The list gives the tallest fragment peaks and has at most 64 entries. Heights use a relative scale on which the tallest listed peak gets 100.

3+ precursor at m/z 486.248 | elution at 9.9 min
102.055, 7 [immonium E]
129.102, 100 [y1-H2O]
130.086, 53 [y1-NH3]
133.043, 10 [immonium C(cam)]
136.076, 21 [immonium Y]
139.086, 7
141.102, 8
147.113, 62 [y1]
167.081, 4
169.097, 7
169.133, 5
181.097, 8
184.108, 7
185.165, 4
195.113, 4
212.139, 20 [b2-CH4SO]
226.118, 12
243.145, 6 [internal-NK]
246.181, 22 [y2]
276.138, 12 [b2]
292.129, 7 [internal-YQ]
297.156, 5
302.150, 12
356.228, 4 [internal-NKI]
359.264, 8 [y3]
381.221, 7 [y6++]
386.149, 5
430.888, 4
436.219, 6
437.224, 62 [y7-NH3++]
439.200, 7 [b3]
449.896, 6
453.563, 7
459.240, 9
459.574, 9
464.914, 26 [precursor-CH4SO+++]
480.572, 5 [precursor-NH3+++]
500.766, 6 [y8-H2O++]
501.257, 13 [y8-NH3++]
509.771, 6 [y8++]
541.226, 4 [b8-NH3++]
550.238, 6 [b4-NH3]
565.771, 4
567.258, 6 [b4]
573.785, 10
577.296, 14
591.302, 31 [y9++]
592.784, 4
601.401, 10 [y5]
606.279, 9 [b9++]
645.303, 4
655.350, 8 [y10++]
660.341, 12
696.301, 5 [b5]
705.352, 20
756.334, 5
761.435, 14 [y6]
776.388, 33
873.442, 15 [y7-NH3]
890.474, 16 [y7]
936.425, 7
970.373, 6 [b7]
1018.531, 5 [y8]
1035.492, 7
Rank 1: M[Oxidation]KYQEC[Carbamidomethyl]NKIVK, 0.99
Mods: oxidation on M1 and carbamidomethylation on C6
Formula: C62H105N17O19S2
Monoisotopic mass: 1455.7214 Da
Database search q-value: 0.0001
Protein match: Serine/threonine-protein phosphatase 5 (PPP5C, P53041)
Residues: 134-144
Taxon: Homo sapiens
Neutral mass: 1455.722 Da

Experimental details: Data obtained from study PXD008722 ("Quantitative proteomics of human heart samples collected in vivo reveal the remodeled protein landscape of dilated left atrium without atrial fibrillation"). Taxonomy: Homo sapiens. Recorded for this sample: material: right atrium biopsy; clinical group: mitral valve regurgitation; fraction: 6. Enzyme used for proteolysis: trypsin. Note that the data were acquired on Q Exactive with HCD fragmentation.